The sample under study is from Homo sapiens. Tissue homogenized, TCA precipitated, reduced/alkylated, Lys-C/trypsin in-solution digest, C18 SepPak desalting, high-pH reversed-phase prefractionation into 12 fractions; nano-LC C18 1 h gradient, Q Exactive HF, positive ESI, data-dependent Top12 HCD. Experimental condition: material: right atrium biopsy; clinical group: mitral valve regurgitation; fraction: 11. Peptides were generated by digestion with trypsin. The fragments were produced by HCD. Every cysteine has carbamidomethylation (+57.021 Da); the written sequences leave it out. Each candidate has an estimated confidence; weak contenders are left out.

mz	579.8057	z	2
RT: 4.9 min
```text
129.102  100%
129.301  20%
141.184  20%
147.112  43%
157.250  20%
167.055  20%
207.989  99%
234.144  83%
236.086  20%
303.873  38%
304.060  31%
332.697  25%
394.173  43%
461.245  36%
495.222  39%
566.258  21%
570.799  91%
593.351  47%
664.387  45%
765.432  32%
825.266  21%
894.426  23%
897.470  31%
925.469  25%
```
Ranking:
* IRSHVATCSK - near certain, 99%
Modified residues: only the fixed ones
Bond coverage: 5 of 9
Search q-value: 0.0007
Protein match: E3 ubiquitin-protein ligase RNF114 (RNF114, Q9Y508)
Protein positions: 103-112
Order not shown by the fragments: I1-V5
Fragment matches: y1-H2O at 129.10; y1 at 147.11; y2 at 234.14; b6++ at 332.70; y3 at 394.17; y4 at 495.22; y5 at 566.26; precursor-H2O++ at 570.80; b5 at 593.35; b6 at 664.39; b7 at 765.43; a8 at 897.47; b8 at 925.47